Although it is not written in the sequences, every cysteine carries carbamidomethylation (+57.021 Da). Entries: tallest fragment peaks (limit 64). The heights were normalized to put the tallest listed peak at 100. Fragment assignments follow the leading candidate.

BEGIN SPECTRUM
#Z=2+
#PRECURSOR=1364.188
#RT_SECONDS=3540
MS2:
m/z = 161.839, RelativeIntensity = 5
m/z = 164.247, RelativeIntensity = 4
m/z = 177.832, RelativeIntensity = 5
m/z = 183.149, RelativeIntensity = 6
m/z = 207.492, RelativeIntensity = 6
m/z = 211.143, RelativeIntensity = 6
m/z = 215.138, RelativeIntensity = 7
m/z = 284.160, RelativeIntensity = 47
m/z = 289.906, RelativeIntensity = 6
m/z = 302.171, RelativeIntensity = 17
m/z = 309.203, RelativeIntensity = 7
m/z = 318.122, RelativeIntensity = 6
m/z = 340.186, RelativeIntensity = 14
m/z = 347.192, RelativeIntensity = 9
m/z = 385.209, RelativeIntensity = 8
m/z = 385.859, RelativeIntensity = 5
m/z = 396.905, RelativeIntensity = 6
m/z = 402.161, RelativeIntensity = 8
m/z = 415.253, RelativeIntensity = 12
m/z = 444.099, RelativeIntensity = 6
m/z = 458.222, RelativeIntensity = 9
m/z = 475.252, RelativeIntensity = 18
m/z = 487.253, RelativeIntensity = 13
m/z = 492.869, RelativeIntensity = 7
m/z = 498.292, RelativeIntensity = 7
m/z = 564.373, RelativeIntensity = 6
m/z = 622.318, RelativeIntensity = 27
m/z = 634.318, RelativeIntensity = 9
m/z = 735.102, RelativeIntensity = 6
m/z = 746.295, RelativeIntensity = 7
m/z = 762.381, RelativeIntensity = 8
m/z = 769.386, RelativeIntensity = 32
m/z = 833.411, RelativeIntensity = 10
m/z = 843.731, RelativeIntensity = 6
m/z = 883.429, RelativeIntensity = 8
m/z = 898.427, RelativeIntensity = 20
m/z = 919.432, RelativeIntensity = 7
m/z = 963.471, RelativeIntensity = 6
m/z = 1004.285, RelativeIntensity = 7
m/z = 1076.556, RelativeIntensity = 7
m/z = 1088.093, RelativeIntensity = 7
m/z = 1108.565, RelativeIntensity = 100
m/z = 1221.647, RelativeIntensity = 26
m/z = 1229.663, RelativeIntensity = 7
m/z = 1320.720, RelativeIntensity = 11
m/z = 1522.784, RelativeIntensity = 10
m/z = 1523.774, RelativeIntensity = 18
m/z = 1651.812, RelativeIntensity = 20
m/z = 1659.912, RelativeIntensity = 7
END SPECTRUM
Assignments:
183.149 → internal LP-CO
211.143 → internal LP
215.138 → internal TL
284.160 → b(3)-H2O
302.171 → b(3)
340.186 → internal PIE
347.192 → y(3)
402.161 → internal TQGD
415.253 → b(4)
458.222 → y(4)-NH3
475.252 → y(4)
487.253 → internal PIEF
498.292 → b(5)-H2O
622.318 → y(5)
634.318 → internal PIEFF
762.381 → internal PIEFFQ
769.386 → y(6)
898.427 → y(7)
963.471 → b(9)
1076.556 → b(10)
1108.565 → y(9)
1221.647 → y(10)
1320.720 → y(11)
1522.784 → y(13)
1523.774 → y(13) M+1
1651.812 → y(14)
ID: STLLTQGDFIESDVLPIEFFQAEK - confident
Intensity explained: 76% | Bond coverage: 13 of 23 | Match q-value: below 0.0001 | Source protein: Two component, sigma54 specific, transcriptional regulator, Fis family (Fjoh_0638, A5FM99) | Residues: 375-398 | Taxon: Flavobacterium johnsoniae | Residues whose order the peaks leave open: S1-L3, T5-F9, S12-D13, P16-I17, A22-K24

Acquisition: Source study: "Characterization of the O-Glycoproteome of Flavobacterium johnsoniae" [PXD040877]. The sample was prepared from Flavobacterium johnsoniae UW101. The sample: strain: UW101; extract: SDS-PAGE gel bands, trypsin digest. The sample was digested using trypsin. What were the spectra measured on? Orbitrap Fusion Lumos.